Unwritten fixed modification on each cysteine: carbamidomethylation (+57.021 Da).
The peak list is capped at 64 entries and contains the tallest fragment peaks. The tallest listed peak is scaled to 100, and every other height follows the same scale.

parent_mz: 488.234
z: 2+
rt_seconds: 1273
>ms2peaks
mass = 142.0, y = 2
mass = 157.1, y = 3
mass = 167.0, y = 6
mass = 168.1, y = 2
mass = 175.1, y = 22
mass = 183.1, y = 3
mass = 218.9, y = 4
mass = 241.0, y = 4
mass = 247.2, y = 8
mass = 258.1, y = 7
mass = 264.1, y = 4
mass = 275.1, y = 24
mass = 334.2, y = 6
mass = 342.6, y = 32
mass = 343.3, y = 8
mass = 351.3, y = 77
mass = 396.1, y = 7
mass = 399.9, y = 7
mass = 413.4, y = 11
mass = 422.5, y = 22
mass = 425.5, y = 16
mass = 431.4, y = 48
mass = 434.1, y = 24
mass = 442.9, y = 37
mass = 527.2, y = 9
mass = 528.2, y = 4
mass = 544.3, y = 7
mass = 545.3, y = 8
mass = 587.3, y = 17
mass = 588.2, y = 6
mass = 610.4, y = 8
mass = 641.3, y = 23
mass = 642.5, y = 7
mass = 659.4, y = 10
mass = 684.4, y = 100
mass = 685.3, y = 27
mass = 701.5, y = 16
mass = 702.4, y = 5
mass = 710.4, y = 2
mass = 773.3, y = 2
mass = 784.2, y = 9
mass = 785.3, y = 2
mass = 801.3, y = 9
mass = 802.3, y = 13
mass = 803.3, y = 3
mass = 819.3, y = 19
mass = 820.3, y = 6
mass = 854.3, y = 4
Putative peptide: none found
Neutral mass: 974.453 Da

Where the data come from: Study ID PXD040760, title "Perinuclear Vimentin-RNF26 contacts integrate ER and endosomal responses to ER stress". Source species: Homo sapiens. The peptides come from proteins digested with trypsin. For these measurements the instrument was LTQ FT Ultra and fragmentation was done by CID. Low-resolution MS/MS; allow 0.5 m/z on fragment masses.